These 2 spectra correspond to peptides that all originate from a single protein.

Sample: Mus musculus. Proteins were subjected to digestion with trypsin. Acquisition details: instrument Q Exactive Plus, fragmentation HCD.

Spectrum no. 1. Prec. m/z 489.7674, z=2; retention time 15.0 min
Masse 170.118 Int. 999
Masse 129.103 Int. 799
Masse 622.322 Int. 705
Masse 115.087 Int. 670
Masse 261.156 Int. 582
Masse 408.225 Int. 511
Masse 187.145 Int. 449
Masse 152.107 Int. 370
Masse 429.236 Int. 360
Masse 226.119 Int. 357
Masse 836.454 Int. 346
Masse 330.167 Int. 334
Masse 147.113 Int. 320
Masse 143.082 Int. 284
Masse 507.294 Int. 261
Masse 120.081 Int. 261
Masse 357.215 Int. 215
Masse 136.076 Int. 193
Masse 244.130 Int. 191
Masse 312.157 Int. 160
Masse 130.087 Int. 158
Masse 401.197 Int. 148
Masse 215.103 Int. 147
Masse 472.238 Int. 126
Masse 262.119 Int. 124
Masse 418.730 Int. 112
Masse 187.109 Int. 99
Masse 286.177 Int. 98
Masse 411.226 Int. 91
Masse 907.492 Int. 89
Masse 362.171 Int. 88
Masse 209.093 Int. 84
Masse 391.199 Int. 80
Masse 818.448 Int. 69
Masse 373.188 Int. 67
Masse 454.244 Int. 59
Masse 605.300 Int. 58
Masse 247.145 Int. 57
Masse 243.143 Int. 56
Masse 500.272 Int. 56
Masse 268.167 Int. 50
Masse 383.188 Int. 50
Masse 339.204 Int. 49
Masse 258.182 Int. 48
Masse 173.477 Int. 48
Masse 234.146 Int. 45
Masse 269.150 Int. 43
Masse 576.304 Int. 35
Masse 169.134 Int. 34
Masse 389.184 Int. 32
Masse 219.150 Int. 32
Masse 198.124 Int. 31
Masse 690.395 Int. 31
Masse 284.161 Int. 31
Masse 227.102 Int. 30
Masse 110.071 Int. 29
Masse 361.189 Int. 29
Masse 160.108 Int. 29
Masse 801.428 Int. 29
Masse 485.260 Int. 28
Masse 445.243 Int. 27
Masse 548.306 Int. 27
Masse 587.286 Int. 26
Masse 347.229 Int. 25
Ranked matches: {"AAK[hydroxyisobutyryl]DVFNK": "90%"}
Fragment matches:
- a2, 115.087
- imm F, 120.081
- y1-H2O, 129.103
- y1-NH3, 130.087
- b2, 143.082
- y1, 147.113
- internal DV-CO, 187.109
- internal DV, 215.103
- internal VF-CO, 219.150
- y2-NH3, 244.130
- internal VF, 247.145
- internal AK[hydroxyisobutyryl]-CO, 258.182
- y2, 261.156
- internal FN, 262.119
- internal AK[hydroxyisobutyryl], 286.177
- internal K[hydroxyisobutyryl]D, 330.167
- b3-H2O, 339.204
- b3, 357.215
- internal VFN, 361.189
- internal DVF, 362.171
- y3-NH3, 391.199
- y3, 408.225
- y6^2, 418.730
- internal K[hydroxyisobutyryl]DV, 429.236
- y7-H2O^2, 445.243
- b4, 472.238
- internal AK[hydroxyisobutyryl]DV, 500.272
- y4, 507.294
- internal K[hydroxyisobutyryl]DVF, 576.304
- y5-NH3, 605.300
- y5, 622.322
- y6-H2O, 818.448
- y6, 836.454
- y7, 907.492

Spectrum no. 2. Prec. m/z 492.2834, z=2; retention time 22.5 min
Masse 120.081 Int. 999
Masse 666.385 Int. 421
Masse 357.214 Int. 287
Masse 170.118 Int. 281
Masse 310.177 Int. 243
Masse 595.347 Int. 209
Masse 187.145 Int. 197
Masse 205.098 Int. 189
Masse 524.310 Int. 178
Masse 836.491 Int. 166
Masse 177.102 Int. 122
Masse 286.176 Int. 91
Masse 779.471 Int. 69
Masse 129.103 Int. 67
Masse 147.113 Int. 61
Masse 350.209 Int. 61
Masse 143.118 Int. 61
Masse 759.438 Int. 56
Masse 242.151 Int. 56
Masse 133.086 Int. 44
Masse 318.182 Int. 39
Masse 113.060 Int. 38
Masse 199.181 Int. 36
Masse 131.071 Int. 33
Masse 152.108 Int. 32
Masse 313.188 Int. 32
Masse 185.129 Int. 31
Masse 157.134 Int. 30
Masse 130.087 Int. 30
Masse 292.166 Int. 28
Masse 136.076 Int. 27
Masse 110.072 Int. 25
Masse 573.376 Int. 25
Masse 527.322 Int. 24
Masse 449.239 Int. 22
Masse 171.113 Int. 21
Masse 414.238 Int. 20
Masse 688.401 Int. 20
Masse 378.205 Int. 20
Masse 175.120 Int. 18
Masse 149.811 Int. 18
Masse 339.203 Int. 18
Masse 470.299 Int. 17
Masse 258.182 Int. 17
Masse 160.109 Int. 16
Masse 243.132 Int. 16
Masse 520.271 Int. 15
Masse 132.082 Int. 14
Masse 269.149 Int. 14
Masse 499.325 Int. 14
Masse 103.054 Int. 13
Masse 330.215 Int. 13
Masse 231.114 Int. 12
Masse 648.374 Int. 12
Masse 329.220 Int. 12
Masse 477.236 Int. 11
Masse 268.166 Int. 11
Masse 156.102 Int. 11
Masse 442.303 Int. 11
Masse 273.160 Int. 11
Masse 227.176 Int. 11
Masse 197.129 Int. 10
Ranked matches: {"FGIAAK[hydroxyisobutyryl]YK": "90%"}
Fragment matches:
- imm F, 120.081
- y1-H2O, 129.103
- y1-NH3, 130.087
- imm Y, 136.076
- internal GI-CO, 143.118
- y1, 147.113
- internal IA-CO, 157.134
- internal GI, 171.113
- a2, 177.102
- internal IA, 185.129
- b2, 205.098
- internal GIA, 242.151
- internal AK[hydroxyisobutyryl]-CO, 258.182
- internal AK[hydroxyisobutyryl], 286.176
- y2-H2O, 292.166
- y2, 310.177
- internal GIAA, 313.188
- b3, 318.182
- internal K[hydroxyisobutyryl]Y-CO, 350.209
- internal AAK[hydroxyisobutyryl], 357.214
- internal K[hydroxyisobutyryl]Y, 378.205
- internal AK[hydroxyisobutyryl]Y, 449.239
- internal IAAK[hydroxyisobutyryl], 470.299
- y3, 524.310
- y4, 595.347
- y5, 666.385
- y6, 779.471
- y7, 836.491

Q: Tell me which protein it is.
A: Non-selective voltage-gated ion channel VDAC3 (Vdac3, Q60931).

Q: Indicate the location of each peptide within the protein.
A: AAKDVFNK (13-20), FGIAAKYK (219-226).

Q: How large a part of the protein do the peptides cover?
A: 16 of 283 amino acid residues (6%).